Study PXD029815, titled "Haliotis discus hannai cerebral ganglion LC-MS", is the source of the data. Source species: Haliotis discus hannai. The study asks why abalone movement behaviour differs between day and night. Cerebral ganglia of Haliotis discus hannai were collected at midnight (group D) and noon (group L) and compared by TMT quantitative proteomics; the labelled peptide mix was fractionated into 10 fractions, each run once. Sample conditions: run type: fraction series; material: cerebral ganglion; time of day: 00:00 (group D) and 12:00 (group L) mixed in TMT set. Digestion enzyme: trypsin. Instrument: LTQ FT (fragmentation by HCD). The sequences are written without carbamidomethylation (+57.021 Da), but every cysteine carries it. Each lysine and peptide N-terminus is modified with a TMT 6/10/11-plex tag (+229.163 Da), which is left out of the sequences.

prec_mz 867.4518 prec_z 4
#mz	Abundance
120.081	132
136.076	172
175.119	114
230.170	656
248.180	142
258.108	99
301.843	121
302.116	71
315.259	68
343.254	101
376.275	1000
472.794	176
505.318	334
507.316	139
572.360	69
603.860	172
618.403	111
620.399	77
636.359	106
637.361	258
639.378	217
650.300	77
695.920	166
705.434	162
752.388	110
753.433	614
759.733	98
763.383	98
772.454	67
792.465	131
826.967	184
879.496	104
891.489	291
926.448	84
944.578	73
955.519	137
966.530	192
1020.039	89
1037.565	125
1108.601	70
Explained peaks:
  376.28 y1 +K
  505.32 y2 +E
  618.40 y3 +L
  705.43 y4 +S
  792.47 y5 +S
  879.50 y6 +S
  966.53 y7 +S
  1037.57 y8 +A
  1108.60 y9 +A
  944.58 b4
  472.79 b4 2+
  603.86 b6 2+ +YV
  639.38 b7 2+ +A
  695.92 b8 2+ +L
  753.43 b9 2+ +D
  826.97 b10 2+ +F
  891.49 b11 2+ +E
  955.52 b12 2+ +Q
  1020.04 b13 2+ +E
  258.11 int EQ
  120.08 F immonium
  136.08 Y immonium
  230.17 whole tag
Peptide candidates:
1) EKLDYVALDFEQEM(ox)ATAASSSSLEK picked at isotope +1 [very high]
Modified residues: oxidation on M14
Molecular formula: C143[13C]12H248N31[15N]3O52S
Observed mass: 3465.778 Da (M+1 peak)